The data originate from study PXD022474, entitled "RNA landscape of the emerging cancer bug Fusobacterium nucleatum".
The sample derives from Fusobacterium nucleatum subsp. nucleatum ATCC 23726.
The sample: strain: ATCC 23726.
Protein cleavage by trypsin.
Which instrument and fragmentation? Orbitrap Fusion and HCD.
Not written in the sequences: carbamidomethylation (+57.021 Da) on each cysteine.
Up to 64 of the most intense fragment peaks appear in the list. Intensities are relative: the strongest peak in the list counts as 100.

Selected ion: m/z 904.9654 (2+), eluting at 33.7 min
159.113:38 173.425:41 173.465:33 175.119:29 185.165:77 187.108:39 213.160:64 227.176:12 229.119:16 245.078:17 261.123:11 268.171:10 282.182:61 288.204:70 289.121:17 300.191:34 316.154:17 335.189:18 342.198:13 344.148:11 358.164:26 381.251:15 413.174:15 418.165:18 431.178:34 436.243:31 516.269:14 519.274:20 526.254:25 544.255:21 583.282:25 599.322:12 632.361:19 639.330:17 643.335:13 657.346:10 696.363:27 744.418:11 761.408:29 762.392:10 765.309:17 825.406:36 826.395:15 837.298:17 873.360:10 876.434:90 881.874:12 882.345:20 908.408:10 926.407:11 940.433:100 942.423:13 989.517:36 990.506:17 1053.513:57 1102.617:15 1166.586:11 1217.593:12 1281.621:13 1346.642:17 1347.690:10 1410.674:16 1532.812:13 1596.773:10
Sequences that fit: {"LVSVEDLIN(+0.98)ELM(+15.99)TSTK": "98%"}
Elemental formula: C77H133N17O30S
Precursor mass error: +2.1 ppm
Bonds covered: 12 of 15
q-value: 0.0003
From protein: Oxidoreductase, 2-nitropropane dioxygenase family protein (HMPREF0397_0307, D5RAS2)
Residues: 348-363
Observed mass: 1807.916 Da
Order not fixed by the main ion series: L1-V2, S14-K16
Peak identities:
m/z 335.189: y3
m/z 436.243: y4
m/z 583.282: y5
m/z 696.363: y6
m/z 825.406: y7
m/z 940.433: y8
m/z 1053.513: y9
m/z 1166.586: y10
m/z 1281.621: y11
m/z 1410.674: y12
m/z 1596.773: y14
m/z 213.160: b2
m/z 300.191: b3
m/z 643.335: b6
m/z 632.361: y6-CH4SO
m/z 761.408: y7-CH4SO
m/z 876.434: y8-CH4SO
m/z 989.517: y9-CH4SO
m/z 282.182: b3-H2O
m/z 381.251: b4-H2O
m/z 185.165: a2
m/z 316.154: int. SVE
m/z 344.148: int. VED
m/z 358.164: int. EDL
m/z 431.178: int. SVED